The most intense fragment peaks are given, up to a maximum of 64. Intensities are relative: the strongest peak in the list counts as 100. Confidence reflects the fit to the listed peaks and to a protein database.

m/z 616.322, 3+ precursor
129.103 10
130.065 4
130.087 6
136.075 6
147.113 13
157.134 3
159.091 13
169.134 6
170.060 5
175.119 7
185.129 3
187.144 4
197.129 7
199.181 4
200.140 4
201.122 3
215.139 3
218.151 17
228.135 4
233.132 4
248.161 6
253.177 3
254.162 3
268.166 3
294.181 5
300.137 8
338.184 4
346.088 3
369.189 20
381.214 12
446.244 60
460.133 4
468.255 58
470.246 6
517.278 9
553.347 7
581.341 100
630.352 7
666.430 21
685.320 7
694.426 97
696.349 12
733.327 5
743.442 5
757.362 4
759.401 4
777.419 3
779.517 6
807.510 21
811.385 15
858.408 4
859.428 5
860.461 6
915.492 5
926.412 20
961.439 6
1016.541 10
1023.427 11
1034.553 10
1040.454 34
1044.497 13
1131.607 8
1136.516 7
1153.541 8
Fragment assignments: y1-H2O+ = 129.103 | y1-NH3+ = 130.087 | immonium Y = 136.075 | y1+ = 147.113 | y2-H2O+ = 200.140 | y2-NH3+ = 201.122 | y2+ = 218.151 | internal LN = 228.135 | b2+ = 254.162 | internal DDD = 346.088 | b3+ = 369.189 | y3+ = 381.214 | internal NDDD = 460.133 | b4+ = 468.255 | a5+ = 553.347 | b5+ = 581.341 | a6+ = 666.430 | b6+ = 694.426 | a7+ = 779.517 | b7+ = 807.510 | y7+ = 811.385 | y8+ = 926.412 | y9-NH3+ = 1023.427 | y9+ = 1040.454 | y10-NH3+ = 1136.516 | y10+ = 1153.541
Top candidate: RPDVILLNDDDLSYAK
Match confidence: 0.98
Alternative assignments: none close
Theoretical neutral mass: 1845.9472 Da
Share of listed intensity explained: 64%
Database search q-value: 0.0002
Protein match: Aminopeptidase N (pepN5, A0ABY3Z653)
Residues: 533-548
Organism: Streptomyces rimosus

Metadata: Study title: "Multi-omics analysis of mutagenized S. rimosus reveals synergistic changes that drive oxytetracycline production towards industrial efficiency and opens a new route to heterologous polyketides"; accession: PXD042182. The sample was taken from Streptomyces rimosus subsp. rimosus. Sample conditions: material: cells. Enzyme: trypsin. Measured on Q Exactive HF. The peak lists were processed by MaxQuant, which moves fragments of known charge to their 1+ m/z.